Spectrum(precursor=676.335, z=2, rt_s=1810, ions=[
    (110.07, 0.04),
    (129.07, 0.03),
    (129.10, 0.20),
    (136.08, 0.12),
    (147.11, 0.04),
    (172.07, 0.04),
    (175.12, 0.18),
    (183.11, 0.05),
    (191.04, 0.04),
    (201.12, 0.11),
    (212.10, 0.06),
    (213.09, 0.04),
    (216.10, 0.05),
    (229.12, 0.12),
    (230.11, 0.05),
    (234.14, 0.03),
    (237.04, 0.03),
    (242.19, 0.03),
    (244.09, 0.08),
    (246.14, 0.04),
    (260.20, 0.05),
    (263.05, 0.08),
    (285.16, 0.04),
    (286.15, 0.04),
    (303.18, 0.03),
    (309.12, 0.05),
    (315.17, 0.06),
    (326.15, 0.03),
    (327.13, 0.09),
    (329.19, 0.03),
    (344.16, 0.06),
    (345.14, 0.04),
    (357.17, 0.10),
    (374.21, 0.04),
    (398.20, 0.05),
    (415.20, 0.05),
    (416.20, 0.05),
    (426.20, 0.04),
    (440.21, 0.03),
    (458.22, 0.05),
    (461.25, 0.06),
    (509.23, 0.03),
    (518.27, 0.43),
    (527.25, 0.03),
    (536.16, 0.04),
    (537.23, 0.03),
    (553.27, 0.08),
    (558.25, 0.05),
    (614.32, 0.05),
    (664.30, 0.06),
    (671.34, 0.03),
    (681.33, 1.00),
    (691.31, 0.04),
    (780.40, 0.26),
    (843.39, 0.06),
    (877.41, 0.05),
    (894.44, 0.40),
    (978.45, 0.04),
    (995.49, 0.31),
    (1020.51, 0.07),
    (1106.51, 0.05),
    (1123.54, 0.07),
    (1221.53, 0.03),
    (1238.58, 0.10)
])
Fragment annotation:
175.12	y_1
303.18	y_2
374.21	y_3
461.25	y_4
518.27	y_5
681.33	y_6
780.40	y_7
894.44	y_8
995.49	y_9
1123.54	y_10
1238.58	y_11
229.12	b_2
357.17	b_3
458.22	b_4
671.34	b_6
978.45	b_9
286.15	y_2-NH3
664.30	y_6-NH3
877.41	y_8-NH3
553.27	y_10-H2O²⁺
440.21	b_4-H2O
201.12	a_2
212.10	internal QT-H2O
216.10	internal TN
230.11	internal QT
244.09	internal DQ
315.17	internal TNV
326.15	internal QTN-H2O
327.13	internal DQT-H2O
344.16	internal QTN
345.14	internal DQT
136.08	Y immonium
Peptide: LDQTNVYGSAQR, probability 0.99
Mods: none; Chemical formula: C56H90N18O21; Matched intensity: 74%; Cleavages seen: 11 of 11; Protein match: Heterogeneous nuclear ribonucleoprotein U-like protein 1 (HNRNPUL1, Q9BUJ2); Precursor neutral mass: 1350.655 Da

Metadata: This sample is of Homo sapiens origin. For these spectra the fragmentation method was HCD.